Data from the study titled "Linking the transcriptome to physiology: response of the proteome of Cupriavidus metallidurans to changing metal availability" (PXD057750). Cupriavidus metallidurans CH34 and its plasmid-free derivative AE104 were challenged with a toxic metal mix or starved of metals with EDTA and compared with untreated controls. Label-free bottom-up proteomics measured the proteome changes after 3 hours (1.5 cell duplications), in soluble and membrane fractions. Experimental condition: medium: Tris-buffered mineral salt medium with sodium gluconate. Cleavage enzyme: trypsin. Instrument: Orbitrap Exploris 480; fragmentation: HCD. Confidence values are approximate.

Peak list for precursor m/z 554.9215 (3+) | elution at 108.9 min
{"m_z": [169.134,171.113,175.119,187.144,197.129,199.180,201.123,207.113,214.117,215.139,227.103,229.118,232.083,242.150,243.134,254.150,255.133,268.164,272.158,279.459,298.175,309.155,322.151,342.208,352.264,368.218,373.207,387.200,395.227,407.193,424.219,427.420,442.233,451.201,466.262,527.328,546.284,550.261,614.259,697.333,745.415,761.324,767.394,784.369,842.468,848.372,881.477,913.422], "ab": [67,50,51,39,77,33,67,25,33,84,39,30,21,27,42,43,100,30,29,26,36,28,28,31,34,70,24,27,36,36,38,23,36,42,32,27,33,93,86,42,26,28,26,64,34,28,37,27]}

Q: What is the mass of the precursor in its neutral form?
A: 1661.743 Da [(m/z − 1.00728) × 3].

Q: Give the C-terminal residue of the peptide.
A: Arginine [R].

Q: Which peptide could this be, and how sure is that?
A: ELVAAAMESFYEM[Oxidation]R (near certain)

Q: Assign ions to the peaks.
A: y4-CH4SO at 550.261; y4 at 614.259; a2 at 215.139; y1 at 175.119; b2 at 243.134; y3 at 451.201; y5-CH4SO at 697.333; b4-H2O at 395.227; int. AAA at 214.117; b5-H2O at 466.262; b3 at 342.208; y5 at 761.324; y2 at 322.151; y6 at 848.372; y3-CH4SO at 387.200; int. VAA at 242.150

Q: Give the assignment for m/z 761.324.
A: The ion y5 accounts for m/z 761.324: the last 5 residues (FYEMR), charge 1+.

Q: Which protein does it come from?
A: ATPase, AAA family (Rmet_0986, Q1LPQ4), residues 211 to 224.